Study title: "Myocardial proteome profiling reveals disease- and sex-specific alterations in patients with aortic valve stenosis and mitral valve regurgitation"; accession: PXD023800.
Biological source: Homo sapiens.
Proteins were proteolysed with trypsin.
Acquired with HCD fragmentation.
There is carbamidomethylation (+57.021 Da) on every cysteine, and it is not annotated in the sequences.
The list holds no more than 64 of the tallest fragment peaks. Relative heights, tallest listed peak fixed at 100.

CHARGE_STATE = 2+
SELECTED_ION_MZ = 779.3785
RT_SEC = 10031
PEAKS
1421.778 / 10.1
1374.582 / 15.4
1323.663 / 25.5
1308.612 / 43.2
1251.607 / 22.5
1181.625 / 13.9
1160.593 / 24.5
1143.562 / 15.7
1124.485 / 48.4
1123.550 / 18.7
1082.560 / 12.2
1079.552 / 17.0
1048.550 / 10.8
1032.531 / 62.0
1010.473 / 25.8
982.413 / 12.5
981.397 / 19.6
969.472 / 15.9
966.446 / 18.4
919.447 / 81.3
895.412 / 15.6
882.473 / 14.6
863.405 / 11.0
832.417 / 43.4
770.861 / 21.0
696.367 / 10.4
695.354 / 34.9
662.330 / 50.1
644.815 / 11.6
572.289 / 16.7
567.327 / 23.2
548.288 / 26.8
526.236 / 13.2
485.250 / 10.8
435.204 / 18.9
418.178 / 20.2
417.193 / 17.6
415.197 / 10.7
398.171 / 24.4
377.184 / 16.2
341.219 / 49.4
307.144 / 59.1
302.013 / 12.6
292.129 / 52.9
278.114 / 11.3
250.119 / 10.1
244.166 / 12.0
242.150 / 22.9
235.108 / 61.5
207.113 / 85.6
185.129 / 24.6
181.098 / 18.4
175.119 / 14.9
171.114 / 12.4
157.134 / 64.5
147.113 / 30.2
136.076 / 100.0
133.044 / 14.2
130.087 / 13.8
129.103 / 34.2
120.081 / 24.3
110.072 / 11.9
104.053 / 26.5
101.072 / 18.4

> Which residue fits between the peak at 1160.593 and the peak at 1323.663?
Difference 163.070, in line with tyrosine (Y) (residue mass 163.063).

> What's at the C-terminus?
Lysine, i.e. K.

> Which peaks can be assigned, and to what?
147.113: y1; 307.144: y2; 435.204: y3; 548.288: y4; 695.354: y5; 832.417: y6; 919.447: y7; 1032.531: y8; 1160.593: y9; 1323.663: y10; 662.330: y10 2+; 235.108: b2; 398.171: b3; 526.236: b4; 863.405: b7; 1010.473: b8; 1123.550: b9; 1251.607: b10; 129.103: y1-H2O; 130.087: y1-NH3; 417.193: y3-H2O; 418.178: y3-NH3; 1143.562: y9-NH3; 572.289: y9-NH3 2+; 207.113: a2; 770.861: p-NH3 2+; 242.150: int QL; 292.129: int YQ; 485.250: int LSHF; 101.072: Imm-Q; 110.072: Imm-H; 120.081: Imm-F; 133.044: Imm-C(cam); 136.076: Imm-Y

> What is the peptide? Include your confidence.
1. SFYQLSHFLQCK - very high, 99%

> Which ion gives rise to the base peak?
The ion observed at m/z 136.076 is Imm-Y. It represents the immonium ion of tyrosine.

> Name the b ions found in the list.
b2, b3, b4, b7, b8, b9 and b10.